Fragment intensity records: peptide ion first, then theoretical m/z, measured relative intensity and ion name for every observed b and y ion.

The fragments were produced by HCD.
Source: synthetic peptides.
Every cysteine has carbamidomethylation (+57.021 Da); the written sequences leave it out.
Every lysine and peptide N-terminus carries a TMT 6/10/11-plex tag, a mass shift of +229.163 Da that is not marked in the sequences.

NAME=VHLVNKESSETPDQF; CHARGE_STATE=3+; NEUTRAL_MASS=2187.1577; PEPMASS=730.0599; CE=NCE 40
166.086 ... 310 y1 | 233.652 ... 140 b2^2 | 290.194 ... 190 b3^2
294.145 ... 90 y2 | 329.239 ... 629 b1 | 339.729 ... 100 b4^2
396.750 ... 70 b5^2 | 409.172 ... 30 y3 | 466.298 ... 999 b2
506.225 ... 130 y4 | 575.379 ... 190 b6^2 | 579.382 ... 400 b3
639.900 ... 270 b7^2 | 678.450 ... 180 b4 | 683.416 ... 180 b8^2
726.932 ... 180 b9^2 | 791.454 ... 470 b10^2 | 841.978 ... 90 b11^2
948.017 ... 90 b13^2

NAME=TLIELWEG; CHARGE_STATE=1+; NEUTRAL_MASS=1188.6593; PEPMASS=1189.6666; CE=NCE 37
331.218 ... 549 b1 | 444.302 ... 809 b2 | 557.386 ... 490 b3
686.429 ... 999 b4 | 799.513 ... 190 b5 | 985.592 ... 30 b6
1114.635 ... 10 b7

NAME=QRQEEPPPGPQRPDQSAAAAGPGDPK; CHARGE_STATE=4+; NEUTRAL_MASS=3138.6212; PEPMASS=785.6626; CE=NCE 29
237.168 ... 55 y2^2 | 257.669 ... 11 b2^2 | 371.718 ... 241 y5^2
376.276 ... 44 y1 | 386.219 ... 44 b4^2 | 400.229 ... 77 y6^2
435.748 ... 11 y7^2 | 450.740 ... 252 b5^2 | 473.328 ... 999 y2
499.267 ... 121 b6^2 | 547.793 ... 55 b7^2 | 588.355 ... 44 y3
614.653 ... 132 b14^3 | 645.377 ... 66 y4 | 686.350 ... 22 b16^3
710.029 ... 33 b17^3 | 733.708 ... 132 b18^3 | 742.430 ... 143 y5
747.392 ... 22 y21^3 | 757.387 ... 209 b19^3 | 771.431 ... 11 b4
781.066 ... 154 b20^3 | 799.451 ... 110 y6 | 800.074 ... 165 b21^3
815.437 ... 11 b12^2 | 851.432 ... 22 b23^3 | 870.488 ... 33 y7
889.774 ... 209 b24^3 | 900.474 ... 110 b5 | 921.476 ... 88 b14^2
941.525 ... 11 y8 | 1023.532 ... 33 y19^2 | 1064.540 ... 33 b17^2
1072.058 ... 22 y20^2 | 1100.059 ... 77 b18^2 | 1120.585 ... 66 y21^2
1135.577 ... 132 b19^2 | 1171.096 ... 143 b20^2 | 1191.632 ... 22 b8
1199.607 ... 176 b21^2 | 1298.690 ... 22 y12 | 1334.157 ... 44 b24^2

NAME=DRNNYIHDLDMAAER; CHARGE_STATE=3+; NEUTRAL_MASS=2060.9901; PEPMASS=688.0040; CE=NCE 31
175.119 ... 943 y1 | 345.197 ... 111 b1 | 365.196 ... 111 b4^2
446.236 ... 55 y4 | 446.727 ... 389 b5^2 | 503.269 ... 389 b6^2
529.240 ... 444 y9^2 | 571.799 ... 278 b7^2 | 577.276 ... 611 y5
629.312 ... 999 b8^2 | 685.854 ... 111 b9^2 | 692.303 ... 278 y6
743.368 ... 833 b10^2 | 805.387 ... 444 y7 | 808.888 ... 166 b11^2
844.407 ... 166 b12^2 | 859.407 ... 55 y14^2 | 879.925 ... 55 b13^2
892.447 ... 111 b5 | 920.414 ... 389 y8 | 944.446 ... 166 b14^2
1005.531 ... 166 b6 | 1057.473 ... 333 y9

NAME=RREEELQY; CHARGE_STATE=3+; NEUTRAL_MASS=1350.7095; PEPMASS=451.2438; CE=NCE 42
182.081 ... 400 y1 | 271.690 ... 260 b2^2 | 336.211 ... 110 b3^2
386.271 ... 40 b1 | 400.732 ... 539 b4^2 | 465.254 ... 999 b5^2
521.796 ... 240 b6^2 | 585.825 ... 30 b7^2 | 800.458 ... 30 b4
929.500 ... 30 b5

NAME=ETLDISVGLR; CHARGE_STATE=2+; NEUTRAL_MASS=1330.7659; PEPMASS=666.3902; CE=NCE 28
175.119 ... 200 y1 | 345.224 ... 20 y3 | 359.213 ... 190 b1
444.293 ... 20 y4 | 460.260 ... 50 b2 | 531.325 ... 40 y5
573.345 ... 40 b3 | 644.409 ... 999 y6 | 688.371 ... 969 b4
759.436 ... 60 y7 | 801.456 ... 70 b5 | 872.520 ... 40 y8
888.488 ... 100 b6 | 973.568 ... 110 y9 | 987.556 ... 50 b7
1044.578 ... 90 b8 | 1157.661 ... 80 b9

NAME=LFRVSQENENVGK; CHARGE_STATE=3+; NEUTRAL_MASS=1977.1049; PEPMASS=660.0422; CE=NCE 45
323.716 ... 130 b3^2 | 343.254 ... 340 b1 | 373.250 ... 10 b4^2
376.276 ... 330 y1 | 416.766 ... 40 b5^2 | 433.297 ... 999 y2
480.795 ... 50 b6^2 | 490.323 ... 220 b2 | 532.366 ... 320 y3
545.316 ... 160 b7^2 | 602.338 ... 200 b8^2 | 646.409 ... 260 y4
666.852 ... 190 y10^2 | 723.881 ... 180 b10^2 | 745.492 ... 20 b4
775.451 ... 90 y5 | 832.524 ... 110 b5 | 889.494 ... 70 y6
960.583 ... 50 b6 | 1018.537 ... 50 y7 | 1089.625 ... 80 b7
1146.595 ... 50 y8 | 1203.668 ... 70 b8 | 1233.627 ... 30 y9
1332.696 ... 60 y10 | 1446.754 ... 80 b10

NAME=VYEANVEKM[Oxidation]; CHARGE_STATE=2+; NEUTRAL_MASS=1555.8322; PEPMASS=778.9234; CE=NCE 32
329.239 ... 999 b1 | 492.302 ... 430 b2 | 523.311 ... 170 y2
621.345 ... 779 b3 | 652.354 ... 160 y3 | 692.382 ... 440 b4
696.400 ... 909 b8^2 | 751.422 ... 100 y4 | 806.425 ... 689 b5
865.465 ... 120 y5 | 905.493 ... 509 b6 | 936.502 ... 170 y6
1034.536 ... 669 b7 | 1065.545 ... 130 y7 | 1228.608 ... 280 y8